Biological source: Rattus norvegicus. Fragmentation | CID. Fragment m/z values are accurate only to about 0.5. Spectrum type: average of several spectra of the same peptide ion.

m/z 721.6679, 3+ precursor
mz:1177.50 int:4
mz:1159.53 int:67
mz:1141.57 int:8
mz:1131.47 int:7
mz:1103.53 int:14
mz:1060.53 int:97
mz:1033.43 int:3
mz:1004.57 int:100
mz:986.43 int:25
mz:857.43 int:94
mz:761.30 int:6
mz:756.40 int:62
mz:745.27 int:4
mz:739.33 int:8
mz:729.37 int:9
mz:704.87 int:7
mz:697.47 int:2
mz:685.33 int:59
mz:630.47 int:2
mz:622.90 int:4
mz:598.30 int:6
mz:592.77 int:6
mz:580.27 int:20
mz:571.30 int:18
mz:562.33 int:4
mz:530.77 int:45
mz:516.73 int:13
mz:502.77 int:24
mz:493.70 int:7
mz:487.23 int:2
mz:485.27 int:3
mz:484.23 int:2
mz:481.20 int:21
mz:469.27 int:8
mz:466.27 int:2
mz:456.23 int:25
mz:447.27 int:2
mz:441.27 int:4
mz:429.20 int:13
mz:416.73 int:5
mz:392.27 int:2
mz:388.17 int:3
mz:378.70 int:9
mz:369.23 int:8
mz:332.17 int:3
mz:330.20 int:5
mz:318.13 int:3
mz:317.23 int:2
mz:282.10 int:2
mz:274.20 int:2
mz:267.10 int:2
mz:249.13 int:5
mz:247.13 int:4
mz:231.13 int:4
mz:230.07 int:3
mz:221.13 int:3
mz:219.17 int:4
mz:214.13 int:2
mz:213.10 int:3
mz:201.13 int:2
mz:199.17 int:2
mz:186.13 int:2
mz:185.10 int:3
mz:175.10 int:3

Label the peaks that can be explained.
175.10 y1, 369.23 y3, 456.23 y4, 571.30 y5, 685.33 y6, 756.40 y7, 378.70 y7(2+), 857.43 y8, 429.20 y8(2+), 1004.57 y9, 502.77 y9(2+), 1103.53 y10, 185.10 b2, 332.17 b3, 469.27 b4, 598.30 b5, 761.30 b6, 416.73 b7(2+), 481.20 b8(2+), 1060.53 b9, 530.77 b9(2+), 1159.53 b10, 739.33 y7-17, 516.73 y14-18(3+), 1141.57 b10-18, 441.27 a4, 580.27 b10(2+) or b5-18

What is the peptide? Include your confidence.
SPFHEYAEVVFTANDSGHR
Estimated confidence: very strong